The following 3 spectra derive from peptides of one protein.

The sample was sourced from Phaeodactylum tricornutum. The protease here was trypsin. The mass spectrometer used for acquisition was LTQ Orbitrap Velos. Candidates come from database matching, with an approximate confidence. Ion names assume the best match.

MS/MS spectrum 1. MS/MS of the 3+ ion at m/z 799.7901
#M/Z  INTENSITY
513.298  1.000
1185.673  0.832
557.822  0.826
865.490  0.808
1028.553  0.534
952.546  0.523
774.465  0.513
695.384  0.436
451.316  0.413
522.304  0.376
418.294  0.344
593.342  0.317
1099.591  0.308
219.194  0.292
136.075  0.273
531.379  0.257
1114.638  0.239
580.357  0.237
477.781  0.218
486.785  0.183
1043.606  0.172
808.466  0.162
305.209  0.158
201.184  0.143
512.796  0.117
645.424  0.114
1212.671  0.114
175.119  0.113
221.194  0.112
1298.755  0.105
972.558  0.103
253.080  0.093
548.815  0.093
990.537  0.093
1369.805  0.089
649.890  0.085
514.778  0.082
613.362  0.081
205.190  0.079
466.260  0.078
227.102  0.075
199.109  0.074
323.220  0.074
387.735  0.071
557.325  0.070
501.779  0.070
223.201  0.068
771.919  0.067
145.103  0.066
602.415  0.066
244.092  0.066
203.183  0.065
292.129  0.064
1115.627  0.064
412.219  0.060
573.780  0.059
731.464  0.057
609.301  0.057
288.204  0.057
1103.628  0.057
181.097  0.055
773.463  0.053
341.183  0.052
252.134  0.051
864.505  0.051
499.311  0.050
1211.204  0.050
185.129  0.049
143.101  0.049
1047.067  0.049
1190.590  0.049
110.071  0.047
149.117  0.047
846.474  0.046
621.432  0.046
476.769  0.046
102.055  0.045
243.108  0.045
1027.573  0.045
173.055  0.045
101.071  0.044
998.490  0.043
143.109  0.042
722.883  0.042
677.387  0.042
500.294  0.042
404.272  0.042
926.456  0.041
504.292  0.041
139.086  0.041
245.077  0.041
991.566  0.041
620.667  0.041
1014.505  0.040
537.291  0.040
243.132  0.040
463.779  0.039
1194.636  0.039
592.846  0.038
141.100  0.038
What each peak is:
102.055,imm(E)
136.075,imm(Y)
181.097,int(PT-H2O)
185.129,int(AI)
199.109,int(PT)
227.102,int(EP)
244.092,int(NE)
245.077,int(DQ(deam))
292.129,int(AYG)
305.209,tag ion
341.183,int(PTAA)
412.219,int(PTAAA)
418.294,b(1)
451.316,y(1)
514.778,y(6)++
531.379,b(2)
580.357,y(2)
645.424,b(3)
695.384,y(3)
774.465,b(4)
808.466,y(4)
865.490,y(5)
972.558,b(6)
990.537,y(16)++
1028.553,y(6)
1043.606,b(7)
1099.591,y(7)
1114.638,b(8)
1185.673,b(9)
1212.671,y(8)
1298.755,b(10)
1369.805,b(11)
Suggested sequence: (itraq8)-IINEPTAAAIAYGLDQ(deam)K(itraq8)
Conf.: 99%
Lower-ranked matches: none found

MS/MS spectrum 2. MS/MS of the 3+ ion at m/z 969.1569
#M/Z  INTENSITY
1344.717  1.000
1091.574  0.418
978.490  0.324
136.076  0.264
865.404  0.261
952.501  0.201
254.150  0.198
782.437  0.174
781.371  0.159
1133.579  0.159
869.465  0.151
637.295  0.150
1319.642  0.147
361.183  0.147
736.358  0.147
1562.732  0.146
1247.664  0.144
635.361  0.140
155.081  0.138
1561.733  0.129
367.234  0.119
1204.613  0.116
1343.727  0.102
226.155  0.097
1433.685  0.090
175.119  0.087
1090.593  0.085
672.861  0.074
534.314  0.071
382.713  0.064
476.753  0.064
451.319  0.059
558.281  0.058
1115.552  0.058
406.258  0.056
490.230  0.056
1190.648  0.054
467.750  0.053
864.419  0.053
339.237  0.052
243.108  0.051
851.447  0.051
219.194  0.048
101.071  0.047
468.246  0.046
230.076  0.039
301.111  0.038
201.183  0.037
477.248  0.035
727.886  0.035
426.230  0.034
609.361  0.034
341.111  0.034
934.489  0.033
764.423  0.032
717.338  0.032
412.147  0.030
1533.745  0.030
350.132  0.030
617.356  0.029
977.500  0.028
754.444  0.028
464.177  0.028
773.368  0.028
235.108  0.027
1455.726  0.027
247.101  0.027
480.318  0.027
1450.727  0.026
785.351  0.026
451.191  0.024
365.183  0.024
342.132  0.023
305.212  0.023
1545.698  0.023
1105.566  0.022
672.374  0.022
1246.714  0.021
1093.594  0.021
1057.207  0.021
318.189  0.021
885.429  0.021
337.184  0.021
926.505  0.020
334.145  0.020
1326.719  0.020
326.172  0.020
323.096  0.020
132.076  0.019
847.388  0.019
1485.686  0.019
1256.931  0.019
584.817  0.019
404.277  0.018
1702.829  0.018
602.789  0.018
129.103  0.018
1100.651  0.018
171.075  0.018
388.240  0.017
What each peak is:
101.071,imm(Q)
136.076,imm(Y)
155.081,int(PG)
175.119,y(1)
230.076,int(DN)
235.108,int(FS)
243.108,int(NQ)
254.150,int(PGV)
305.212,tag ion
350.132,int(YAD)
361.183,y(3)
367.234,int(PGVL)
406.258,b(1)
464.177,int(YADN)
480.318,int(PGVLI)
490.230,y(4)
534.314,b(2)
609.361,int(PGVLIQ(deam))
617.356,b(3)-H2O
635.361,b(3)
637.295,y(5)
672.861,y(12)++
727.886,y(13)-H2O++
736.358,y(6)
754.444,a(4)
764.423,b(4)-H2O
782.437,b(4)
847.388,y(7)-H2O
865.404,y(7)
869.465,b(5)
952.501,b(6)-H2O
978.490,y(8)
1091.574,y(9)
1133.579,b(7)
1190.648,y(10)
1204.613,b(8)
1247.664,y(11)
1319.642,b(9)
1344.717,y(12)
1433.685,b(10)
1533.745,a(11)
1561.733,b(11)
1562.732,b(11) isotope
Suggested sequence: (itraq8)-TQTFSTYADNQPGVLIQ(deam)VFEGER
Conf.: 95%
Lower-ranked matches: none found

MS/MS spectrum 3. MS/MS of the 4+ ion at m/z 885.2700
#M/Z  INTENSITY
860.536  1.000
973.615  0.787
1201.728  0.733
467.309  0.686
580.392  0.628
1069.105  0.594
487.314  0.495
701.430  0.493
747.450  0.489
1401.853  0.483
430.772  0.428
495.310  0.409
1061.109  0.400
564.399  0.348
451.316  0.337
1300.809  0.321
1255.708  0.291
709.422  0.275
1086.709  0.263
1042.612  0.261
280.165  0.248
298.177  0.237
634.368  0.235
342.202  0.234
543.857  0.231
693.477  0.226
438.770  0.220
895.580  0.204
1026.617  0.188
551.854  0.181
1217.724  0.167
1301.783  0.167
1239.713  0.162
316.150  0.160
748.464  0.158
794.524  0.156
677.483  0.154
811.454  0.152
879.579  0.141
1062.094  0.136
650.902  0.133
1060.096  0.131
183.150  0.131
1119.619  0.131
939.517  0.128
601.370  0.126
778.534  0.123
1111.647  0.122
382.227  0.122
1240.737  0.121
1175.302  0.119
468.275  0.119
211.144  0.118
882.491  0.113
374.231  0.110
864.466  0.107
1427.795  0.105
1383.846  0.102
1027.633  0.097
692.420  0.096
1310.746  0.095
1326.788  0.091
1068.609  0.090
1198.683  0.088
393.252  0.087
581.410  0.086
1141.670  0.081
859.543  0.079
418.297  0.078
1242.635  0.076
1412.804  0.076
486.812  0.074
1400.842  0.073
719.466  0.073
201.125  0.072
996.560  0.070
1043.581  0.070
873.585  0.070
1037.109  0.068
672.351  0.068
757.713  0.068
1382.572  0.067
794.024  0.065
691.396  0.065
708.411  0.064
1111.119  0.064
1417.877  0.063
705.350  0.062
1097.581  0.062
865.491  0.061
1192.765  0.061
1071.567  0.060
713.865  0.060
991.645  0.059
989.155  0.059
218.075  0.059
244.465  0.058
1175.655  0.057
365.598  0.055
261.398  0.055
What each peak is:
183.150,int(PL-CO)
211.144,int(PL)
280.165,int(VTP-H2O)
298.177,int(VTP)
316.150,int(DVT)
342.202,int(LLD)
418.297,b(1)
451.316,y(1)
487.314,b(2)-H2O
564.399,y(2)
634.368,b(3)
677.483,y(3)
747.450,b(4)
778.534,y(4)
860.536,b(5)
879.579,y(5)
973.615,b(6)
1042.612,y(6)
1060.096,y(18)-H2O++
1069.105,y(18)++
1086.709,b(7)
1111.119,y(19)-NH3++
1119.619,y(19)++
1141.670,y(7)
1198.683,y(8)
1201.728,b(8)
1255.708,y(9)
1300.809,b(9)
1383.846,b(10)-H2O
1401.853,b(10)
1427.795,y(11)
Suggested sequence: (itraq8)-LSELLLLDVTPLSLGLETAGGVM(diox)TTLIK(itraq8)
Conf.: 90%
Lower-ranked matches: none found

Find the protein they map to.
Protein heat shock protein Hsp70 (HSP70A, B7FQ84).

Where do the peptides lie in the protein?
IINEPTAAAIAYGLDQK (174-190), LSELLLLDVTPLSLGLETAGGVMTTLIK (390-417), TQTFSTYADNQPGVLIQVFEGER (427-449).

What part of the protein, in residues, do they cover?
The coverage comes to 68 of 653 residues, or 10%.